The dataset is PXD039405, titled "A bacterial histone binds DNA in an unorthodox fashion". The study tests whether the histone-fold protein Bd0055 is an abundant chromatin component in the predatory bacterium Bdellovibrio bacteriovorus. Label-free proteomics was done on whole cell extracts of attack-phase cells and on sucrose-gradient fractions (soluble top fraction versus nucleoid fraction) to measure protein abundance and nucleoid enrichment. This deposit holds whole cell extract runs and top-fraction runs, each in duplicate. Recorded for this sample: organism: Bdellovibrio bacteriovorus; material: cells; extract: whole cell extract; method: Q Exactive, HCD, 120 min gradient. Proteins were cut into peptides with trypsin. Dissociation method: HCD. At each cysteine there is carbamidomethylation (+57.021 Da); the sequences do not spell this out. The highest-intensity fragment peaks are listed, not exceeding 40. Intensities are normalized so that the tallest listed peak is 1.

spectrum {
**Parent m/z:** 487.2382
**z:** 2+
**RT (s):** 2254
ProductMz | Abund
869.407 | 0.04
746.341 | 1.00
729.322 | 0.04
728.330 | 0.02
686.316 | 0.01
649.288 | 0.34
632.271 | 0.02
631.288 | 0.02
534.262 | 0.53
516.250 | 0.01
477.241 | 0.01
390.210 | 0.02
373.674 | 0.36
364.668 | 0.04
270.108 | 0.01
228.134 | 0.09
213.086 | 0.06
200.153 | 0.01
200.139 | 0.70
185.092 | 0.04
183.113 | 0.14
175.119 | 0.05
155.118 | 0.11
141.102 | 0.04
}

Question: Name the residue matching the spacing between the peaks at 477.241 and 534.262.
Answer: The gap is 57.021, which matches glycine (G), residue mass 57.021.

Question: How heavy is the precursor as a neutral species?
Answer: 972.462 Da, found by subtracting 1.00728 from the m/z and multiplying the difference by 2.

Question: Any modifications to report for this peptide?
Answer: No, none to report.

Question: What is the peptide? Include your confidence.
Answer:
1. NLPDGSSQR - confident

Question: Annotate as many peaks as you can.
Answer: 175.119 -> y1 | 185.092 -> int PD-CO | 200.139 -> a2 | 213.086 -> int PD | 228.134 -> b2 | 270.108 -> int PDG | 364.668 -> y7-H2O^2+ | 373.674 -> y7^2+ | 390.210 -> y3 | 477.241 -> y4 | 516.250 -> y5-H2O | 534.262 -> y5 | 649.288 -> y6 | 728.330 -> y7-H2O | 746.341 -> y7

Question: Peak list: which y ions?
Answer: y1, y3, y4, y5, y6 and y7.

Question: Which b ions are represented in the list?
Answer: b2.

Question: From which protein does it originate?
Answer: Uncharacterized protein rhs family (rhs family, Q68VD7, Bdellovibrio bacteriovorus), residues 180 to 188; number of other genes with the same peptide: 2.